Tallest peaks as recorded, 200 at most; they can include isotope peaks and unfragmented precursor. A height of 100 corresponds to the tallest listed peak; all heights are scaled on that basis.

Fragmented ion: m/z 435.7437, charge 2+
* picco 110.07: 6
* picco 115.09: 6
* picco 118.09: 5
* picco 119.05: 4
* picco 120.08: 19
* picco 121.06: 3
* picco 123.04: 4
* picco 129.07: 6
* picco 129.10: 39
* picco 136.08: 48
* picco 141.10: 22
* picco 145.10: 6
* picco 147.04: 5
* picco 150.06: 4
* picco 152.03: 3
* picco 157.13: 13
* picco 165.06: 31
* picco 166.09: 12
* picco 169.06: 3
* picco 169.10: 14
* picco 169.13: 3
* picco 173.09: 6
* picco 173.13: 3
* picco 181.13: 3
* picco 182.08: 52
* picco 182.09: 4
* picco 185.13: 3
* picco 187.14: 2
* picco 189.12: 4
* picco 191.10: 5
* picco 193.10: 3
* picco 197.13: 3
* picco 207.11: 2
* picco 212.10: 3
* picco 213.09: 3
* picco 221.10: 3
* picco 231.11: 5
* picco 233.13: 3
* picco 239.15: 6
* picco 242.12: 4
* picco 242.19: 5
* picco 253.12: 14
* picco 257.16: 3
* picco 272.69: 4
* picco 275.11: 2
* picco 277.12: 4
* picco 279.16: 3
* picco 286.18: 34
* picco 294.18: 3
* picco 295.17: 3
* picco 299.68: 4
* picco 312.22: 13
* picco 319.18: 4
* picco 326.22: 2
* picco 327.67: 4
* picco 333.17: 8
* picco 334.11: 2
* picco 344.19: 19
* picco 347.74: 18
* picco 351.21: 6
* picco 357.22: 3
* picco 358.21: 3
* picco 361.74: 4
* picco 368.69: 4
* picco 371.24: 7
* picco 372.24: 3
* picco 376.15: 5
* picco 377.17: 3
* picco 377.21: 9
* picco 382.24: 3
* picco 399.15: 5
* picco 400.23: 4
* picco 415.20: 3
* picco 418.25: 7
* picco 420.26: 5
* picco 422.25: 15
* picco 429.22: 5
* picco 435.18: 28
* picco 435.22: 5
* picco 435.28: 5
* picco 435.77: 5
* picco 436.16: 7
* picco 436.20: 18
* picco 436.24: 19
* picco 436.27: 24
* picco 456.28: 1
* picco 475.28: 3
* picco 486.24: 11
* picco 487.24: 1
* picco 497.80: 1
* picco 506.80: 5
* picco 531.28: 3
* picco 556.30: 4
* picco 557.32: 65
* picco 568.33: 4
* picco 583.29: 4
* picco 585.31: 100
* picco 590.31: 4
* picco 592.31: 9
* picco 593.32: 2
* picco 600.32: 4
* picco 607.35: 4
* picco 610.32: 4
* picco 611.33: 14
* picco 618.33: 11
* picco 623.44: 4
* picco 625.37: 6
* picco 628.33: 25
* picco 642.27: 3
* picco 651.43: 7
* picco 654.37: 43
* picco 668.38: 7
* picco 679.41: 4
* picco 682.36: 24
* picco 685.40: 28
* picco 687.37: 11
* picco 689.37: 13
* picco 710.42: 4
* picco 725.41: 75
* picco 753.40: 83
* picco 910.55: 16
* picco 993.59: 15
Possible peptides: {"GQSRGVPAV": "99%"}
Mods: none
Molecular formula: C36H63N13O12
Precursor mass error: +1.1 ppm
Share of listed intensity explained: 38%
Protein match: F-box only protein 34 (FBXO34, Q9NWN3)
Residues the ladder does not order: G1-Q2, S3-R4
Marked peaks: 118.09 y1; 189.12 y2; 286.18 y3; 685.40 y7; 429.22 b4; 486.24 b5; 585.31 b6; 682.36 b7; 753.40 b8; 377.21 b8^2; 169.06 b2-17; 333.17 b7-17^2; 368.69 b8-17^2; 557.32 a6; 654.37 a7; 725.41 a8; 400.23 internal SRGV; 487.24 b5 isotope

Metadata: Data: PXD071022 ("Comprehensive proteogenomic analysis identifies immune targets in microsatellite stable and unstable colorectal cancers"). Sample source (organism): Homo sapiens. Recorded for this sample: material: primary tumor tissue (colon); clinical group: colorectal adenocarcinoma; extract: HLA class I peptides (W6/32 immunoprecipitation). The spectra come from peptides that were not subjected to protease digestion. Note that the instrument was Orbitrap Ascend.